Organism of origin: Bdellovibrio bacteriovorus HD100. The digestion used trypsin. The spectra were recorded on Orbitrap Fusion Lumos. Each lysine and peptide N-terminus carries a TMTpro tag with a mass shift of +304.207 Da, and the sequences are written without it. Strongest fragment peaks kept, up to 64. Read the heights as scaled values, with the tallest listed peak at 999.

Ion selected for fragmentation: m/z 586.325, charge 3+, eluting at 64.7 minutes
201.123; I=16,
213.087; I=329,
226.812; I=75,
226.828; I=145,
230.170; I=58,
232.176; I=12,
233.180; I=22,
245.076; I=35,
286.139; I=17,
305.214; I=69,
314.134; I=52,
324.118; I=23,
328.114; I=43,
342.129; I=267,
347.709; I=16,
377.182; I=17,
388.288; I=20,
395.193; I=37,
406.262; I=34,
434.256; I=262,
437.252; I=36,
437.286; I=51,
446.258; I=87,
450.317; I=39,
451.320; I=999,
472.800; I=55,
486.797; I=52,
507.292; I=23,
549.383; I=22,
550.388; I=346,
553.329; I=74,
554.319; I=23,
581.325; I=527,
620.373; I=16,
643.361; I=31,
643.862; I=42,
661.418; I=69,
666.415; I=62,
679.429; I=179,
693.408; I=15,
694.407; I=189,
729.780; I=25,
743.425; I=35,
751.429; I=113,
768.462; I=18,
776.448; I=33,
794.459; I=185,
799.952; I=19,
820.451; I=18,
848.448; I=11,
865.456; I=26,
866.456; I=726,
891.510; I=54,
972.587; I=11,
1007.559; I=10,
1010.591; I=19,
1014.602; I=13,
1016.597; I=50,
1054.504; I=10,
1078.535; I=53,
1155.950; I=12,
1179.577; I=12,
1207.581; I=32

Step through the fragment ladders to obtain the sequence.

The precursor m/z of 586.325 at charge 3+ translates to a neutral mass of 1755.953 Da.

y series (read from the C-terminus; start 19.018, water plus a proton):
y1 451.320: +432.302 = K(+304.21)
y2 550.388: +99.068 = V
y3 679.429: +129.041 = E
y4 794.459: +115.030 = D
y5 891.510: +97.051 = P
MH+ minus the last y ion: 865.45 = unidentified residues

From the N-terminus, the b series, with one proton (1.007) as its origin:
b1 434.256: +433.249 = E with the terminal +304.21
b2 581.325: +147.069 = F
b3 694.407: +113.082 = L/I
b4 751.429: +57.022 = G
b5 866.456: +115.027 = D
b7 1078.535: +212.079 = a gap that fits D + P (order open)
b8 1207.581: +129.046 = E
From the end of the b ladder to the whole peptide (MH+, less water): 531.37 = a gap that fits K(+304.21) + V (order open)

It matches EFIGDPDEVK, which is 1755.954 Da by calculation. Caveat: nothing in these steps tells L from I.

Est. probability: 0.99
Matched peaks:
213.087: DP internal
245.076: DE internal
286.139: IGD internal
305.214: whole tag
324.118: PDE-H2O internal
328.114: DPD internal
342.129: PDE internal
406.262: a1
434.256: b1
437.252: y5-H2O^2
446.258: y5^2
451.320: y1
550.388: y2
553.329: a2
581.325: b2
661.418: y3-H2O
666.415: a3
679.429: y3
694.407: b3
751.429: b4
776.448: y4-H2O
794.459: y4
848.448: b5-H2O
866.456: b5
891.510: y5
1078.535: b7
1179.577: a8
1207.581: b8